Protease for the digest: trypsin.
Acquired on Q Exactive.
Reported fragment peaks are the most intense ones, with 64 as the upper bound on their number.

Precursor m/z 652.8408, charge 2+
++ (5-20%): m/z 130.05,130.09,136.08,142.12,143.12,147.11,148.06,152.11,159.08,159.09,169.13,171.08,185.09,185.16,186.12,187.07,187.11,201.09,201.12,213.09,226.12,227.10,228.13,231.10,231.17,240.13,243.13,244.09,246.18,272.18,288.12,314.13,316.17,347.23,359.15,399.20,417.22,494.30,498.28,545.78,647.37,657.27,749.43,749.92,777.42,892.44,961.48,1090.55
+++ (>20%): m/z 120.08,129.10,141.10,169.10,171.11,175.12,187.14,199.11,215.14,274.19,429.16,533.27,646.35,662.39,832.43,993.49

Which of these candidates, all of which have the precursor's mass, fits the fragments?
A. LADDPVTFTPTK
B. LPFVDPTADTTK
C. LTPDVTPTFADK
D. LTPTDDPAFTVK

The answer is D. Ion types: b and y; matched: 1 for A, 1 for B, 5 for C and 11 for D.

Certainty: 0.99
Ions assigned:
ion	m/z
immonium F	120.08
y_1-H2O	129.10
y_1-NH3	130.09
y_1	147.11
a_2	187.14
b_2	215.14
y_2	246.18
internal PTD	314.13
internal PAF	316.17
y_3	347.23
internal PTDD	429.16
y_4	494.30
y_10(2+)	545.78
y_6	662.39
y_7	777.42
y_8	892.44
y_9	993.49
y_10	1090.55